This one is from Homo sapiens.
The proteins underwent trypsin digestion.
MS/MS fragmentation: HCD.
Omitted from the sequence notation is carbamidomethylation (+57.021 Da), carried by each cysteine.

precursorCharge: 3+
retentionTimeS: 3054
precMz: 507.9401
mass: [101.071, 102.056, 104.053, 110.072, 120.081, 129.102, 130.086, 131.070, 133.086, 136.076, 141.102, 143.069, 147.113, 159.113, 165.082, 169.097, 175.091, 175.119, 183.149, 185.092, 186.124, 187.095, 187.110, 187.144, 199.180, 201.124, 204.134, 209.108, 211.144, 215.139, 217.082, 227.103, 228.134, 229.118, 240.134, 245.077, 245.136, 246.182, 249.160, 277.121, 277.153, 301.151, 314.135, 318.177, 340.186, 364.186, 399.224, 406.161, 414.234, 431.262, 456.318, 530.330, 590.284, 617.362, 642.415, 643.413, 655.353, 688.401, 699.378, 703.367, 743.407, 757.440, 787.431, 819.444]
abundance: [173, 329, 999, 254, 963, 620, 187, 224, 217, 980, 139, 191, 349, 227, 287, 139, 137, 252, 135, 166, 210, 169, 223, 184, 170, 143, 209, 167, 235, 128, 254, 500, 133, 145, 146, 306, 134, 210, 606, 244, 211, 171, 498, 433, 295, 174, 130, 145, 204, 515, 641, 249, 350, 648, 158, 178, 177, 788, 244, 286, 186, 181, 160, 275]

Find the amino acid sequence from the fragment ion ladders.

The precursor ion at m/z 507.9401 carries charge 3+, so its neutral mass is 1520.798 Da.

Reading the y ions from the C-terminus, with water plus a proton (19.018) as the start:
y1 147.113: +128.095 = K
y2 204.134: +57.021 = G
y3 318.177: +114.043 = N
y4 431.262: +113.085 = L/I
y5 530.330: +99.068 = V
y6 617.362: +87.032 = S
y7 688.401: +71.039 = A
y8 819.444: +131.043 = M
Last y ion to MH+: 702.36 = a gap of unknown composition

The b-ion series, read from the N-terminus, with a start of 1.007 (one proton):
b2 277.153: +276.146 = maybe L/I + Y; order not shown
b3 364.186: +87.033 = S
b5 590.284: +226.098 = maybe E + P; order not shown
b6 703.367: +113.083 = L/I

These steps get as far as [276.146 Da]S[226.098 Da]LMASVLNGK, leaving the gaps open. L is written for L/I.

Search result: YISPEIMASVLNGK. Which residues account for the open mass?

YI accounts for the 276.146 gap (calc. 276.147).
PE accounts for the 226.098 gap (calc. 226.095).
Its calculated mass is 1520.791 Da, and the precursor gives 1520.798.

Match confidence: 0.99
Identified fragments: {"immonium E": 102.056, "immonium M": 104.053, "y1-H2O": 129.102, "y1-NH3": 130.086, "immonium Y": 136.076, "y1": 147.113, "internal SP": 185.092, "y2-H2O": 186.124, "y2-NH3": 187.110, "internal IS": 201.124, "y2": 204.134, "internal PE": 227.103, "internal LN": 228.134, "a2": 249.160, "b2": 277.153, "y3-NH3": 301.151, "internal SPE": 314.135, "y3": 318.177, "internal PEI": 340.186, "b3": 364.186, "y4-NH3": 414.234, "y4": 431.262, "y5": 530.330, "b5": 590.284, "y6": 617.362, "y7": 688.401, "b6": 703.367, "y8": 819.444}